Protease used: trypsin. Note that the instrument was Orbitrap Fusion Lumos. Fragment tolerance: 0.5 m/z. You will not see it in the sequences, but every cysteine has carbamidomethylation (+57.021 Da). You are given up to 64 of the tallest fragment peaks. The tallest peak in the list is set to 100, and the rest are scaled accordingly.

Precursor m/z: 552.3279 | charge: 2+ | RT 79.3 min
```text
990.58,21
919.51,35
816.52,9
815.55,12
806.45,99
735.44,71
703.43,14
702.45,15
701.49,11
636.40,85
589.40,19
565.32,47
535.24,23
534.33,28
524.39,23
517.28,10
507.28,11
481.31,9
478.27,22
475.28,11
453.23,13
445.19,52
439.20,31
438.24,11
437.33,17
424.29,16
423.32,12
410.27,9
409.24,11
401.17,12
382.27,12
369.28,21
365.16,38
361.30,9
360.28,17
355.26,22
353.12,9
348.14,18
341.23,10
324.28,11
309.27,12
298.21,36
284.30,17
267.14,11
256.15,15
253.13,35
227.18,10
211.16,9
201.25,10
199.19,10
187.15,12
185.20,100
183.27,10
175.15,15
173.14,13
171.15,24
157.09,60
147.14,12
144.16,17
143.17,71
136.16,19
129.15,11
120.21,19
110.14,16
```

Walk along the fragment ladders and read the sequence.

For precursor m/z 552.3279 and charge 2+: neutral mass 1102.641 Da.

The y-ion series, read from the C-terminus, with a start of 19.018 (water plus a proton):
y1 147.14: +128.12 = K/Q
y? 365.16: +218.02 = a gap (could be A + F, or A + M(+15.99), or M + S, in either order)
y? 478.27: +113.11 = L/I
y? 565.32: +87.05 = S
y? 636.40: +71.08 = A
y? 735.44: +99.04 = V
y? 806.45: +71.01 = A
y? 919.51: +113.06 = L/I
y? 990.58: +71.07 = A
Remaining mass between the last y ion and MH+: 113.07 = L/I

Starting from a proton (1.007), the b series reads from the N-terminus:
b2 185.20: +184.19 = a gap (could be A + L/I, or P + S, in either order)
b3 298.21: +113.01 = L/I
b4 369.28: +71.07 = A

The steps fix LALAVASL[218.02](K/Q), where a mass stands for residues that they leave open. Each L may be isoleucine.

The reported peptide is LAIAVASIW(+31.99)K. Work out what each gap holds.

218.02: W(+31.99), 218.069 by calculation
Whole peptide: calculated 1102.639 Da, measured 1102.641.

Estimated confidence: 90%
Peak assignments:
y1 147.14
y2 365.16
y3 478.27
y4 565.32
y5 636.40
y6 735.44
y7 806.45
y8 919.51
y9 990.58
b2 185.20
b3 298.21
b4 369.28
y1-H2O 129.15
y2-NH3 348.14
a2 157.09
a4 341.23